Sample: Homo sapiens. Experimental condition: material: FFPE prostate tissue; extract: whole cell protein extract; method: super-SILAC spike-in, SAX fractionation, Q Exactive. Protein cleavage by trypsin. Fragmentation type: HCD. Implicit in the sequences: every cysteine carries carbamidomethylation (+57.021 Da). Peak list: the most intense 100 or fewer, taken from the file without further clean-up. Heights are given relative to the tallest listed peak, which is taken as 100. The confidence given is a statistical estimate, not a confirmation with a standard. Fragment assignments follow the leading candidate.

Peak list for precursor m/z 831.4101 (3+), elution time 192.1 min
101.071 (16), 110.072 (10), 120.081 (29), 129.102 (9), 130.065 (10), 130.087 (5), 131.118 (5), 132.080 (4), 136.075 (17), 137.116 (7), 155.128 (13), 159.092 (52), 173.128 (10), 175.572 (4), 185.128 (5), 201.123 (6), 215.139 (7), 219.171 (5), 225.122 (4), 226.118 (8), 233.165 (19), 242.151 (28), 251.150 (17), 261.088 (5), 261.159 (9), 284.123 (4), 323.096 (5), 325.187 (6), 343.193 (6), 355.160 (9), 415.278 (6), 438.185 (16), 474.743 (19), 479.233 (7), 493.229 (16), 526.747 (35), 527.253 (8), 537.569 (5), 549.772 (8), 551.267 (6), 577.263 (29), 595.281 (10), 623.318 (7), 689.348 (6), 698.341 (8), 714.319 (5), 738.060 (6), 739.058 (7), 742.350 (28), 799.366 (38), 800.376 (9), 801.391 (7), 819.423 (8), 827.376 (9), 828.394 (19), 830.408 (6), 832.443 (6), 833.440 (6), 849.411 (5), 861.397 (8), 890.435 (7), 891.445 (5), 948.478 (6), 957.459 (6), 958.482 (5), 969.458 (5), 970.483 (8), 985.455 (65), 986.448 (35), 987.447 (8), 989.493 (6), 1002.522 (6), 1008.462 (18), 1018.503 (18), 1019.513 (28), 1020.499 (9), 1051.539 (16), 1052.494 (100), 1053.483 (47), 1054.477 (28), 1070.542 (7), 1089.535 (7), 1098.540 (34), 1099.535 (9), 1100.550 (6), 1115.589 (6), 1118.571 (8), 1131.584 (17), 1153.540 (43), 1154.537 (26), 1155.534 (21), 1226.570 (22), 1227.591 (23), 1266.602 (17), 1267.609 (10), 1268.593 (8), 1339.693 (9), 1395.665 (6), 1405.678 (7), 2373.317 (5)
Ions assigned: 438.185 y3 +CMK, 551.267 y4 +L, 698.341 y5 +F, 827.376 y6 +E, 1052.494 y8 +PQ, 526.747 y8(2+), 1153.540 y9 +T, 577.263 y9(2+), 1266.602 y10 +I, 251.150 b2 +HL, 595.281 b5 +SQE, 742.350 b6 +F, 799.366 b7 +G, 985.455 b8 +W, 493.229 b8(2+), 1098.540 b9 +L, 549.772 b9(2+), 1226.570 b10 +Q, 1339.693 b11 +I, 129.102 y1-H2O, 130.087 y1-NH3, 1019.513 b17-NH3(2+), 957.459 a8, 1070.542 a9, 173.128 LS-CO internal, 201.123 LS internal, 215.139 IT internal, 226.118 PQ internal, 233.165 FL-CO internal, 242.151 LQ internal, 261.159 FL internal, 355.160 PQE internal, 101.071 Imm-Q, 110.072 Imm-H, 120.081 Imm-F, 159.092 Imm-W, 527.253 y8(2+) iso1, 800.376 b7 iso1, 1099.535 b9 iso1, 1154.537 y9 iso1, 1155.534 y9 iso2, 1267.609 y10 iso1
Possible identities:
- HLSQEFGWLQITPQEFLCMK: firm
Mods: only the fixed ones
Formula: C114H170N28O31S2
Calculated mass: 2491.2028 Da
Precursor error: +2.3 ppm
Share of listed intensity explained: 61%
Protein: Androgen receptor (AR, P10275)
Position in protein: 790-809
Organism: Homo sapiens
Neutral mass: 2491.208 Da
Order not shown by the fragments: H1-L2, S3-E5, P13-Q14, C18-K20